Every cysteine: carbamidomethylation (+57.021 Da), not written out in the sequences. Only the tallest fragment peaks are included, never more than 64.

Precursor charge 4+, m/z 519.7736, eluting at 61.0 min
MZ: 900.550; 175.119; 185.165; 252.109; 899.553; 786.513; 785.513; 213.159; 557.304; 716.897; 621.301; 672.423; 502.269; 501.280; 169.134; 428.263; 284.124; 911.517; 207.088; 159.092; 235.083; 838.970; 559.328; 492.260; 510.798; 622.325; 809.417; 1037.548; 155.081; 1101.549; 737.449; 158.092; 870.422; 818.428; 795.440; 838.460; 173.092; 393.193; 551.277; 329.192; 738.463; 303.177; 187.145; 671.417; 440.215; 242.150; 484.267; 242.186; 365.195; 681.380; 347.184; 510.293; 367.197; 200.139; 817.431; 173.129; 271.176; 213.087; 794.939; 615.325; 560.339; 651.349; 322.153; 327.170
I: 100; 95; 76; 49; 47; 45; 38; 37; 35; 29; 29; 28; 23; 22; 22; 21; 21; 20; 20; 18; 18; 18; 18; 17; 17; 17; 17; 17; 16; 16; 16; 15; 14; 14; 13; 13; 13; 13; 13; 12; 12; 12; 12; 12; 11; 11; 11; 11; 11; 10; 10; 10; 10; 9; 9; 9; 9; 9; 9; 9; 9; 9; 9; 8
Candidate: AAEESGVATRPIKDLEAYR
Probability: 90%
Mods: none
Formula: C89H146N26O31
Error: +0.3 ppm
Explained intensity: 15%
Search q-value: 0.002
Precursor neutral mass: 2075.065 Da
Explained peaks: 158.09: y1-NH3, 175.12: y1, 651.35: y5, 681.38: y11^2, 716.90: y12^2, 794.94: y14^2, 795.44: y14^2 iso1, 838.46: y15^2

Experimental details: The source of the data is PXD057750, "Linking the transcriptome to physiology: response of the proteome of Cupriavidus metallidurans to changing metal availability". Sample organism: Cupriavidus metallidurans CH34. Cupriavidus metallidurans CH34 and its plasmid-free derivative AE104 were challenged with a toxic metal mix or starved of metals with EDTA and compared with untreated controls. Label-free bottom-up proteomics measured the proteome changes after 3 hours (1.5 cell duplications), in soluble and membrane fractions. Sample details: medium: Tris-buffered mineral salt medium with sodium gluconate. Digestion was done with trypsin. MS2 spectra: HCD, acquired on Orbitrap Exploris 480.